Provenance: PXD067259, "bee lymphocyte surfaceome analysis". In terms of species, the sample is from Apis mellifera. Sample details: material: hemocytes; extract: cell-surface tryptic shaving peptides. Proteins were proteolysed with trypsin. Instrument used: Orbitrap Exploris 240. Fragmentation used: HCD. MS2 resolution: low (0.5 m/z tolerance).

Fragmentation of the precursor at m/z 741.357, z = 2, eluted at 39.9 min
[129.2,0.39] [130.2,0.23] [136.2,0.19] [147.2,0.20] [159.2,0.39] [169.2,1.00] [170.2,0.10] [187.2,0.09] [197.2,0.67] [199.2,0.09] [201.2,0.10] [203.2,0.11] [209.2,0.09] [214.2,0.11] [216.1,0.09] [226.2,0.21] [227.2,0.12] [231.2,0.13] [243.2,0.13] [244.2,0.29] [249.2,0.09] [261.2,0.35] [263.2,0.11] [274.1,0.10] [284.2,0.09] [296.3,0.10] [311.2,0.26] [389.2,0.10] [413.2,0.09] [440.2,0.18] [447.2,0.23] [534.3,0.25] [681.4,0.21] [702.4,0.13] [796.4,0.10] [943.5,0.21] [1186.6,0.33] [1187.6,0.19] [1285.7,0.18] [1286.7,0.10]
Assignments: {"y1": 147.2, "y2": 261.2, "y3": 447.2, "y4": 534.3, "y5": 681.4, "y6": 796.4, "y7": 943.5, "y9": 1186.6, "y10": 1285.7, "b2": 197.2, "b3": 296.3, "y1-H2O": 129.2, "y2-H2O": 243.2, "y2-NH3": 244.2, "a2": 169.2, "imm(W)": 159.2, "y9 13C": 1187.6, "y10 13C": 1286.7}
Best candidate: VPVNEFDFSWNK
Est. probability: 0.99
Mods: none | Formula: C70H96N16O20 | Calculated mass: 1480.6987 Da | Intensity explained: 66% | Backbone bonds with an ion: 9 of 11 | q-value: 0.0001 | From protein: ATP-dependent RNA helicase (LOC413727, A0A7M7L326) | Location: 493-504 | Protein's organism: Apis mellifera | Precursor neutral mass: 1480.699 Da | Order taken from the database: V1-P2, N4-E5